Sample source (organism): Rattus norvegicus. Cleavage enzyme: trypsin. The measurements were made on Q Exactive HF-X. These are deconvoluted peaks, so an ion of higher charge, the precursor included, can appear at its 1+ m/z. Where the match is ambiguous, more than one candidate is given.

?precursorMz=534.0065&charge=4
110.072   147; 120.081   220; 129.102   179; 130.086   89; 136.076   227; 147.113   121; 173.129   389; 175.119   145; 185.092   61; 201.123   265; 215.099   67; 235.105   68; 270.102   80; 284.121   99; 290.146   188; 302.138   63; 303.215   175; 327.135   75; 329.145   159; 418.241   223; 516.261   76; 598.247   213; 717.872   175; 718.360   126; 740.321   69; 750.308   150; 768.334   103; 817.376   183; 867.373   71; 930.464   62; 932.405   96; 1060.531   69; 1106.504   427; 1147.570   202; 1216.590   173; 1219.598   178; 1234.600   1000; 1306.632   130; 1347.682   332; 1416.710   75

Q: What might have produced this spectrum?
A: PSSGPGDTSISSLEREDDRK
Confidence in the match: 99%
Also possible: nothing close

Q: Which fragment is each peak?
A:
129.102 → y1-18
130.086 → y1-17
147.113 → y1
173.129 → int. SI-28
185.092 → b2
201.123 → int. SI
303.215 → y2
329.145 → b4
418.241 → y3
598.247 → b7
1060.531 → y8
1147.570 → y9
1216.590 → y10-18
1234.600 → y10
1347.682 → y11
1416.710 → y12-18

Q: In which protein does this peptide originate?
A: DNA (cytosine-5)-methyltransferase 3A (Dnmt3a, Q1LZ53), residues 2 to 21.

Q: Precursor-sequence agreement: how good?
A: The error is -0.6 ppm, given a calculated m/z of 534.0068.